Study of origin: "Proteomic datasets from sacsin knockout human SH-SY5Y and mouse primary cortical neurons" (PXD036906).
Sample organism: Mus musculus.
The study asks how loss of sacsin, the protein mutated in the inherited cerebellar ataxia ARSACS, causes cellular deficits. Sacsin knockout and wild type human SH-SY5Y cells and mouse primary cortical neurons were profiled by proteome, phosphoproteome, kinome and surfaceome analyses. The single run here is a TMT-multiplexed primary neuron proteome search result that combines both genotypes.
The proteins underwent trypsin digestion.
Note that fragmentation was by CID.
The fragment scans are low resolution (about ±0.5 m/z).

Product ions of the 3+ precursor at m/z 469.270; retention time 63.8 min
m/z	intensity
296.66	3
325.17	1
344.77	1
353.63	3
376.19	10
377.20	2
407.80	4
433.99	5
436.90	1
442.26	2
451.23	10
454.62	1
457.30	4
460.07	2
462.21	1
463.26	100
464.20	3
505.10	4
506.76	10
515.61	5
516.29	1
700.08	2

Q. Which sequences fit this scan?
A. [TMT6plex]-DILEGGSEK[TMT6plex]
Reliability: confident, 99%
Alternative assignments: n/a

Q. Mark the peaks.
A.
p-H2O+++ 463.26
y1 376.19
b8-H2O++ 506.76
b7++ 451.23
b8++ 515.61
b6++ 407.80
y2 505.10
y5++ 353.63
y3++ 296.66
b7-H2O++ 442.26
b4 700.08
y1 13C 377.20

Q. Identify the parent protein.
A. Synaptotagmin-3 (Syt3, O35681), residues 418 to 426.

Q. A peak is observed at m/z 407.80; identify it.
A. The signal at m/z 407.80 is annotated b6++: the first 6 residues (DILEGG), charge 2+.